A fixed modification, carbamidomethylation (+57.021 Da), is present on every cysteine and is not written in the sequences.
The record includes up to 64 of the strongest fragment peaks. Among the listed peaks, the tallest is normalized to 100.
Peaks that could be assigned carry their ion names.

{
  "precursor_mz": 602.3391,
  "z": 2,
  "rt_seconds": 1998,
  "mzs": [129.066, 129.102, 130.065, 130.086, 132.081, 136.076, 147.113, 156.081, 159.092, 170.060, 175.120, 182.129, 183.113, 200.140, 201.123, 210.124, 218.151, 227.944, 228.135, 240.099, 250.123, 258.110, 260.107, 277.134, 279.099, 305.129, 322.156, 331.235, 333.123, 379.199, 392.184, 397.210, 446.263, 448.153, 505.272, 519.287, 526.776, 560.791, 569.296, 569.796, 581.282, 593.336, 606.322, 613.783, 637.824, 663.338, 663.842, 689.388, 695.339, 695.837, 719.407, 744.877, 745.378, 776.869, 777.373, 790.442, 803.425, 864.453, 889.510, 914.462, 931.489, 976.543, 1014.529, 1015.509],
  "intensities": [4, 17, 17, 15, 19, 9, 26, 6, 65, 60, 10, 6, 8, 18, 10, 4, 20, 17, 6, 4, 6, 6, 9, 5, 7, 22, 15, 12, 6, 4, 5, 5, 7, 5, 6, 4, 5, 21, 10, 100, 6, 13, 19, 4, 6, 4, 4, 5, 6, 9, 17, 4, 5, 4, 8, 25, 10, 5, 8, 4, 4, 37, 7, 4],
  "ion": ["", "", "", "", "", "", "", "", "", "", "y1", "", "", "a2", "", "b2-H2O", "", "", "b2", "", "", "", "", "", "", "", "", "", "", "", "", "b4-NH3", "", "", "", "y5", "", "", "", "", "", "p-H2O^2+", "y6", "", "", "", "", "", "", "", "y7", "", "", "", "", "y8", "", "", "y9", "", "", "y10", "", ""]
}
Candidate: QVSVALSSGSIR
Posterior probability: 99%
Molecular formula: C50H90N16O18
Theoretical neutral mass: 1202.6619 Da
Mass error: +1.5 ppm
Cleavages seen: 7 of 11
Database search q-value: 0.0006
Neutral mass: 1202.664 Da
Looks chimeric with: WYDLM(+15.99)M(+15.99)QNKDDLAK, charge 3, m/z 601.61; its peaks: y1 147.113, y2 218.151, y3 331.235, y4 446.263, y6 689.388, y7 803.425, y8 931.489

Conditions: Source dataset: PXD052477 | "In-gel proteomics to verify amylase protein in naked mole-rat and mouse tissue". The study's record names Mus musculus and Heterocephalus glaber. Recorded for this sample: extract: in-gel tryptic digest. Proteins were cut into peptides with trypsin. Acquisition: HCD on Orbitrap Exploris 480.